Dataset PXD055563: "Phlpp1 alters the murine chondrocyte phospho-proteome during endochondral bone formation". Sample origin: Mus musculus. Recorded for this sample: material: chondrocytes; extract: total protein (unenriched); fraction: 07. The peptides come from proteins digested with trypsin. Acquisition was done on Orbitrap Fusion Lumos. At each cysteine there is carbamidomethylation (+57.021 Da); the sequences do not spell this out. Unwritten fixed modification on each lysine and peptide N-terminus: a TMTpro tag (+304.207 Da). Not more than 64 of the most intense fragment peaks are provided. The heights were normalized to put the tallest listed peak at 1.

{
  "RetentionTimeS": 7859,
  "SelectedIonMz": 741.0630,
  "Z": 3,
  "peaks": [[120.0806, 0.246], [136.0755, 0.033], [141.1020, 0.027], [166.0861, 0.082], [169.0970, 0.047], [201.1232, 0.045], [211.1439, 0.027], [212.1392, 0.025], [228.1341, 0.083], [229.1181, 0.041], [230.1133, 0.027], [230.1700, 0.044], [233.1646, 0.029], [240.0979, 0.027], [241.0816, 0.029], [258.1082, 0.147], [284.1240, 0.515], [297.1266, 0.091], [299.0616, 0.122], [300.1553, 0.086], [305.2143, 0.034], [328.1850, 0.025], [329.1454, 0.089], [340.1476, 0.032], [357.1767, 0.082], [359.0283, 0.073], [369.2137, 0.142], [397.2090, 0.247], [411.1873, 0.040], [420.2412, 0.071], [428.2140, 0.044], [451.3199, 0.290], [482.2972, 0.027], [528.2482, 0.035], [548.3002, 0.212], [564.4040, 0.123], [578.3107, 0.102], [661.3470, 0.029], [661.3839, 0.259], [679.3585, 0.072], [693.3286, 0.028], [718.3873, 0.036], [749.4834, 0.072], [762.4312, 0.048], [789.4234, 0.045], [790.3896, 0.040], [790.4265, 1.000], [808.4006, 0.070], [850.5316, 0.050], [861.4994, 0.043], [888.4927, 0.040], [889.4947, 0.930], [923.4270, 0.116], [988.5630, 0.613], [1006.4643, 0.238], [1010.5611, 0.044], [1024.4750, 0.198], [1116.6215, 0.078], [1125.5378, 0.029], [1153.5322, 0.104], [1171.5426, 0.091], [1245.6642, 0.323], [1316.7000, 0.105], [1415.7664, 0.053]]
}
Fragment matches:
166.0861  y1
297.1266  y2
693.3286  y6
420.2412  b1
548.3002  b2
661.3839  b3
790.4265  b4
889.4947  b5
988.5630  b6
1116.6215  b7
1245.6642  b8
1316.7000  b9
1415.7664  b10
762.4312  a4
861.4994  a5
141.1020  int(PA-CO)
169.0970  int(PA)
201.1232  int(EV-CO)
211.1439  int(LP)
228.1341  int(VQ)
229.1181  int(EV)
230.1133  int(QE-CO)
240.0979  int(QE-H2O)
258.1082  int(QE)
284.1240  int(PAD)
300.1553  int(EAV)
328.1850  int(EVV)
329.1454  int(QEA)
357.1767  int(VQE)
397.2090  int(LPAD)
428.2140  int(VQEA)
528.2482  int(PADIM)
120.0806  imm. F
305.2143  cleaved tag
Candidates, best first:
  DQLEVVQEAVLPADIMF (confidence 99%)
Modified residues: only the fixed ones; Elemental formula: C94[13C]7H162N20[15N]2O31S; Protein: Chondroitin sulfate proteoglycan 4 (Cspg4, Q8VHY0); Position in protein: 1265-1281; Order not fixed by the main ion series: P12-I15